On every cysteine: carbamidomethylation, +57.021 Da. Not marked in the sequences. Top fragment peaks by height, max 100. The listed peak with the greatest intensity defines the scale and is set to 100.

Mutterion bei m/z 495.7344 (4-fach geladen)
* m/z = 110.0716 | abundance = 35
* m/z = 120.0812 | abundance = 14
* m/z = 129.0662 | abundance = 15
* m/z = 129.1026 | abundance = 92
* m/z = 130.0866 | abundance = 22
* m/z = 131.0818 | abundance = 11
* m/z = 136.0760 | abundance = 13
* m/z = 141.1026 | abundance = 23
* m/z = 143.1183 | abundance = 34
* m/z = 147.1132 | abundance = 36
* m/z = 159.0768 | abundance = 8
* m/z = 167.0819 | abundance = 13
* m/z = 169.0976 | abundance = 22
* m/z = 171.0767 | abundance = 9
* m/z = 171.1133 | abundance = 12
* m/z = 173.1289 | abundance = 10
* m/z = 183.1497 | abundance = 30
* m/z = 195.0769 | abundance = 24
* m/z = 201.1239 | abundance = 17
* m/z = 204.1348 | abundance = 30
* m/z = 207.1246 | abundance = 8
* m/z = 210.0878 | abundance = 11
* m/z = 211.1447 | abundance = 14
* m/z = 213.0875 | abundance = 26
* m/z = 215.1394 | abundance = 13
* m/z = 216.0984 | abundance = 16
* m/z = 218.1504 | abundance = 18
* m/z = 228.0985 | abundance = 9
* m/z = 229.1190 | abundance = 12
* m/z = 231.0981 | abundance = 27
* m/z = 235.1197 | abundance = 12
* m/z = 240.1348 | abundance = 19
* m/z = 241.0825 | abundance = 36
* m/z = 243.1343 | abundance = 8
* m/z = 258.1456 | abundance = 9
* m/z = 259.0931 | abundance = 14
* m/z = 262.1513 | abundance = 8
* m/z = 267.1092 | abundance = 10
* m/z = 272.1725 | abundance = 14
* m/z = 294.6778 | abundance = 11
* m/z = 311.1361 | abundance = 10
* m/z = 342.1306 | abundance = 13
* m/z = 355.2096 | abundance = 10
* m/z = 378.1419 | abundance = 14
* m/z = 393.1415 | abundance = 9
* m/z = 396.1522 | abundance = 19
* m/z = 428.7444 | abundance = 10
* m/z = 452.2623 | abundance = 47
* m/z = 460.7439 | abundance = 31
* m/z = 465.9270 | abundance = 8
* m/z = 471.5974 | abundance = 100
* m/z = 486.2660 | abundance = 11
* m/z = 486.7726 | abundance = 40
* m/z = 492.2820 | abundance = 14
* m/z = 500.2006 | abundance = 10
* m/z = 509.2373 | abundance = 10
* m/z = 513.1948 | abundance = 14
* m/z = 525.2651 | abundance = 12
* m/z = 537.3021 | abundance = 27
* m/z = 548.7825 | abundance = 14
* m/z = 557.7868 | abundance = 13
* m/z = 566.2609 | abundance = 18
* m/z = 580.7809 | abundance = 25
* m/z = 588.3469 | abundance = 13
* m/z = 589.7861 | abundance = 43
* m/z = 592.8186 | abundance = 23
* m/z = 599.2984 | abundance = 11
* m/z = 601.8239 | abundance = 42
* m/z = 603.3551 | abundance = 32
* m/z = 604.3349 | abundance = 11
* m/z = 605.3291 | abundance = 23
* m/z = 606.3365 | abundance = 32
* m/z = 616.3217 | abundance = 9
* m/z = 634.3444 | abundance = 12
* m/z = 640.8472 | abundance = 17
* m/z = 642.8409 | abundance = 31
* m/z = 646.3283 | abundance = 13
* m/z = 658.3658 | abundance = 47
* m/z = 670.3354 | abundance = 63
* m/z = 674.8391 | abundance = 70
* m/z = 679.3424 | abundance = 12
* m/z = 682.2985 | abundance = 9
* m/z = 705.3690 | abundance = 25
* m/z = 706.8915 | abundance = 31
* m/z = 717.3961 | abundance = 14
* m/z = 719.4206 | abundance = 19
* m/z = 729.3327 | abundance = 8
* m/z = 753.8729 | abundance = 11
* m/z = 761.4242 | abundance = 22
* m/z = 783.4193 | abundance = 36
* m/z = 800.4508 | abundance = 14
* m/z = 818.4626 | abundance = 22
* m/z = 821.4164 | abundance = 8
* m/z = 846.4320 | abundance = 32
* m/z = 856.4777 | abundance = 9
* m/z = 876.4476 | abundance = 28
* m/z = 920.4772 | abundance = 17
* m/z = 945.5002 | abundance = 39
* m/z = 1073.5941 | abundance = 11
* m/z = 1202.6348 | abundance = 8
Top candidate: EETNGTGIEEHIAM[Oxidation]PHAK
ID confidence: 99%
Modified residues: oxidation on M14
Chemical formula: C82H130N24O31S
Mass error: +1.5 ppm
Share of listed intensity explained: 42%
Bond coverage: 14 of 17
Neutral mass: 1978.908 Da
Order taken from the database: T3-N4, G5-T6
Fragment matches: immonium H at 110.0716, y1-H2O at 129.1026, y1-NH3 at 130.0866, y1 at 147.1132, y2-NH3 at 201.1239, internal-GTG at 216.0984, y2 at 218.1504, a2 at 231.0981, b2-H2O at 241.0825, b2 at 259.0931, b3-H2O at 342.1306, y3 at 355.2096, internal-EEH-H2O at 378.1419, internal-EEH at 396.1522, y8-CH4SO 2+ at 428.7444, y4 at 452.2623, y8 2+ at 460.7439, internal-IEEH at 509.2373, b5-H2O at 513.1948, y9 2+ at 525.2651, y10-CH4SO 2+ at 557.7868, y10-H2O 2+ at 580.7809, y10 2+ at 589.7861, y5 at 599.2984, y6-CH4SO at 606.3365, y12-CH4SO 2+ at 642.8409, y11 2+ at 646.3283, y6 at 670.3354, y12 2+ at 674.8391, y7-CH4SO at 719.4206, y14 2+ at 753.8729, y7 at 783.4193, y8-CH4SO at 856.4777, y8 at 920.4772

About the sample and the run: Taxon: Borreliella burgdorferi. Conditions of this sample: run type: fraction series; strain: B31-5A4; extract: total proteome, high pH reversed-phase fractionation; fraction: fraction 10.